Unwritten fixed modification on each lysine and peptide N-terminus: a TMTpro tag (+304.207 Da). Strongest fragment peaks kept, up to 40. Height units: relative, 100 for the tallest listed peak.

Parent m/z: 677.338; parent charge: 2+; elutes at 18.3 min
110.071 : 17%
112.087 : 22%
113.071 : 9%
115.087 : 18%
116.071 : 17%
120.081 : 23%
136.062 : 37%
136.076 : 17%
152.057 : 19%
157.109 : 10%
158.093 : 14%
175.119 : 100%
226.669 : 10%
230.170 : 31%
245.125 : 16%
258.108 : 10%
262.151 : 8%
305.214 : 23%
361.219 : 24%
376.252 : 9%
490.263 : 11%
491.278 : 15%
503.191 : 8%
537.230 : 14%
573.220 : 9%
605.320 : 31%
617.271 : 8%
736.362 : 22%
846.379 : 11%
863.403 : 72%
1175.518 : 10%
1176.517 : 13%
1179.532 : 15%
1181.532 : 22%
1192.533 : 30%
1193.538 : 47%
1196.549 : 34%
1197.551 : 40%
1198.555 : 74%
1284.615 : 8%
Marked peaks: 175.119 is y1+ +R, 262.151 is y2+ +S, 361.219 is y3+ +V, 490.263 is y4+ +E, 863.403 is y7+ +NMQ, 376.252 is b1+ +A, 491.278 is b2+ +N[Deamidated], 605.320 is b3+ +N, 736.362 is b4+ +M, 157.109 is y1-H2O+, 158.093 is y1-NH3+, 245.125 is y2-NH3+, 846.379 is y7-NH3+, 503.191 is NMQE internal, 112.087 is Imm-R-NH3, 305.214 is whole tag
What it could be:
* AN[Deamidated]NMQEVSR [secure, 99%]
Elemental formula: C48[13C]7H93N15[15N]2O20S
Theoretical neutral mass: 1352.6679 Da
Intensity explained: 43%
Backbone bonds with an ion: 8 of 8
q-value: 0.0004
Source protein: Mitochondrial disaggregase (CLPB, Q9H078)
Protein positions: 144-152
Order not shown by the fragments: none

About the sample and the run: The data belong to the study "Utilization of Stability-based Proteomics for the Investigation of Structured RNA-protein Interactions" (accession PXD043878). The sample originates from Homo sapiens. Digestion protease: trypsin. Spectra were acquired by HCD fragmentation; the instrument was Orbitrap Exploris 480.